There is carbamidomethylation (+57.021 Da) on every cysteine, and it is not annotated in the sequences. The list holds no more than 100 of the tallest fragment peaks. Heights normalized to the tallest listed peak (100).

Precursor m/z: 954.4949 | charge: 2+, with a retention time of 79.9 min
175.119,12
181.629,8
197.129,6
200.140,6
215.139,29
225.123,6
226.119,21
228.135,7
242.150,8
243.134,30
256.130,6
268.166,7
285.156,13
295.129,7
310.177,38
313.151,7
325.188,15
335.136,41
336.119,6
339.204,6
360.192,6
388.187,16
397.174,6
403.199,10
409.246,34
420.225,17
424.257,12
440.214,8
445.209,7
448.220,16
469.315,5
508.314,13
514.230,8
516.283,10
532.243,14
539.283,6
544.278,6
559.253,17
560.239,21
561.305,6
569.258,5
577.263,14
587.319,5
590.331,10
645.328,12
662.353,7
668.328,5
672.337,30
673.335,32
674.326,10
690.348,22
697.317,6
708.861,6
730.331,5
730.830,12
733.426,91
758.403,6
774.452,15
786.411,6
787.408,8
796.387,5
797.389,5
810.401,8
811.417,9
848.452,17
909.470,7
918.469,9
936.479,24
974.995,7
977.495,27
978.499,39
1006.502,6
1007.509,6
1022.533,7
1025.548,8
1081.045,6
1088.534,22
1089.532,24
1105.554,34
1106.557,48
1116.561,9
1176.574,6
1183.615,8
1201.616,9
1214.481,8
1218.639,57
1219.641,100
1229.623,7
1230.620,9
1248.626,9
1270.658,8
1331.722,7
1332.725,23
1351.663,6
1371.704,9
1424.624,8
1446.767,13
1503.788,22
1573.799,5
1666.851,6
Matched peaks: 215.14: a2; 225.12: b2-18; 243.13: b2; 285.16: internal-GNI; 310.18: y2; 325.19: internal-PQV; 335.14: internal-YGN; 388.19: b3-18; 409.25: y3; 424.26: internal-PQVV; 440.21: internal-DPQV; 445.21: b4-18; 448.22: internal-LYGN; 508.31: y4; 544.28: y9-18^2; 559.25: b5-18; 560.24: b5-17; 577.26: b5; 587.32: internal-PQVVY; 662.35: a6; 672.34: b6-18; 690.35: b6; 733.43: y6; 786.41: b7-17; 848.45: y7; 977.50: y8; 1088.53: y9-17; 1089.53: y9-17 iso1; 1105.55: y9; 1201.62: y10-17; 1218.64: y10; 1331.72: y11
Top hit: ELYGNILQEDPQVVYK
Confidence: confident, 99%
Other candidates: none
Modified residues: none
Formula: C87H134N20O28
Calculated monoisotopic mass: 1906.9676 Da
Explained intensity: 47%
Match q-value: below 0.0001
Source protein: Phosphatidate cytidylyltransferase, mitochondrial (Tamm41, G3HVG5)
Position in protein: 214-229
Neutral mass: 1906.975 Da
Residues the ladder does not order: E1-L2, Y3-N5, P11-Q12, Y15-K16

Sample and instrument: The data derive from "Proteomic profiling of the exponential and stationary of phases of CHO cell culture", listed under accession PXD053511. This one is from Cricetulus griseus. Recorded for this sample: strain: CHO-K1GS (non-antibody producing); material: cell pellet; medium: CD FortiCHO with 4 mM L-glutamine; treatment: cycloheximide before harvest; dose: 100 µg/ml for 5 min; time: 96 h (exponential phase). enzyme=trypsin. The mass spectrometer used was Orbitrap Eclipse, with HCD as the fragmentation method.